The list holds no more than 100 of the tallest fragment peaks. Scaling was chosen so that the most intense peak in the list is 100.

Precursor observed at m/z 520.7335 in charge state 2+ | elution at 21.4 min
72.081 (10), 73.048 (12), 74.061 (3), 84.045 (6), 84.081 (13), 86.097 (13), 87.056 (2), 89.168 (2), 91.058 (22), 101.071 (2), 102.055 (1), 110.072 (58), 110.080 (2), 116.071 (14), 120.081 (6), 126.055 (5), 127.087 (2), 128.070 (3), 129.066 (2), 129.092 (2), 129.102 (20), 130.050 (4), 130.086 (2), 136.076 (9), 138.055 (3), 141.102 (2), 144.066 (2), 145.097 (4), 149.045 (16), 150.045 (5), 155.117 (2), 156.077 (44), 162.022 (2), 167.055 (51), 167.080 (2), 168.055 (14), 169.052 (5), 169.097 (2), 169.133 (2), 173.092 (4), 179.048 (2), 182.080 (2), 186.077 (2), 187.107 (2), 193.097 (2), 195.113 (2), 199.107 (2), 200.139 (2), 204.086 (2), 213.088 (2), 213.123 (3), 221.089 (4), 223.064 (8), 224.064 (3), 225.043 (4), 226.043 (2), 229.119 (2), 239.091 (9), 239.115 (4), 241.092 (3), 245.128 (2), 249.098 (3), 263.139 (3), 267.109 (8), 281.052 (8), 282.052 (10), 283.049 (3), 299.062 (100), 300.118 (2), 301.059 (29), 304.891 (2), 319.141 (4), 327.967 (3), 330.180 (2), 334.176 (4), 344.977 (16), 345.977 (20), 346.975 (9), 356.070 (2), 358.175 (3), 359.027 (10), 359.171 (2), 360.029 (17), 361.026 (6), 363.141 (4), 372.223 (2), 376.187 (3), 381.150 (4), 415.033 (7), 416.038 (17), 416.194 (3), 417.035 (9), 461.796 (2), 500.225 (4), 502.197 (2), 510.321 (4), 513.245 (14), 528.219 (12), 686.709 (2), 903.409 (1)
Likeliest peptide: HENFPPYH [0.99]
Molecular formula: C49H61N13O13; Explained intensity: 24%; Backbone bonds with an ion: 7 of 7; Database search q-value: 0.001; Protein match: Larval cuticle protein LCP-30 (HERILL_LOCUS123, A0A7R8YL41); Location: 157-164; Order not shown by the fragments: none
Fragment ions: 84.045 -> E-H2O immonium; 87.056 -> N immonium; 102.055 -> E immonium; 110.072 -> H immonium; 120.081 -> F immonium; 136.076 -> Y immonium; 156.077 -> y1+; 239.115 -> a2+; 249.098 -> b2-H2O+; 267.109 -> b2+; 319.141 -> y2+; 358.175 -> int(PPY); 359.171 -> int(NFP); 363.141 -> b3-H2O+; 381.150 -> b3+; 416.194 -> y3+; 500.225 -> a4+; 513.245 -> y4+; 528.219 -> b4+; 903.409 -> y7+

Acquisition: The sample material stems from Hermetia illucens. Experimental condition: material: whole larvae; time: fifth-instar larvae, 24 h after challenge; treatment: untreated control; extract: 8 M urea lysate, ultrafiltration filtrate (peptides). The samples were not digested with a protease. Which instrument and fragmentation? Q Exactive HF-X and HCD.